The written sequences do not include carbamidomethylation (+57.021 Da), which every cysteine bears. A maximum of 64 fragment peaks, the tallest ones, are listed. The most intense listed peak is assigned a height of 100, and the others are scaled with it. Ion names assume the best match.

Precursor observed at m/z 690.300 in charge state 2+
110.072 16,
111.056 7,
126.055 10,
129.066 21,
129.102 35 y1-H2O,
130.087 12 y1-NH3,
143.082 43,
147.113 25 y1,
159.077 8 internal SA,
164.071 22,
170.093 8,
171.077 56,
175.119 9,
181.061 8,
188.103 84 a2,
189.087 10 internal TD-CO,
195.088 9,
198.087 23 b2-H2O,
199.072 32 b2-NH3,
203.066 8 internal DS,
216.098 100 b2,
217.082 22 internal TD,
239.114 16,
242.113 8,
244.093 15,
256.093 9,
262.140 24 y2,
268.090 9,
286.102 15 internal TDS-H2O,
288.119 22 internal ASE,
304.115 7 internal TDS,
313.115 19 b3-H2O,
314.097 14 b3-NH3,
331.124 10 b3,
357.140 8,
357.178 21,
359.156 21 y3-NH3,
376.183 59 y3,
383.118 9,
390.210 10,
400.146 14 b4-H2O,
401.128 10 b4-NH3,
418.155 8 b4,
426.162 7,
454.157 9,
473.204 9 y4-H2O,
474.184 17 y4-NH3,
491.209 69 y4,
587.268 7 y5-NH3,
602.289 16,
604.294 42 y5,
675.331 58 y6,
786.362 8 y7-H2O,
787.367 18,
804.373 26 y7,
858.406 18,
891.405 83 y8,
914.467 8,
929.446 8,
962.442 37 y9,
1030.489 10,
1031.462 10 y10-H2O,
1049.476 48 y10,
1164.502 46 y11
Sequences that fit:
- NTDSASEALDNDK, very high
PTMs: none | Calculated mass: 1378.5848 Da | Intensity explained: 72% | Bond coverage: 11 of 12 | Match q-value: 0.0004

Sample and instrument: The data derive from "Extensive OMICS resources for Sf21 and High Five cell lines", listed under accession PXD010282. Organisms in this study: Spodoptera frugiperda and Trichoplusia ni. Sample conditions: strain: Sf21; material: cells; extract: tryptic peptides, high pH reversed-phase prefractionated; method: MaxQuant Andromeda peak list, HCD FTMS. Proteolysis was carried out with trypsin. Where isotope peaks gave a fragment's charge, it was converted to its singly charged m/z.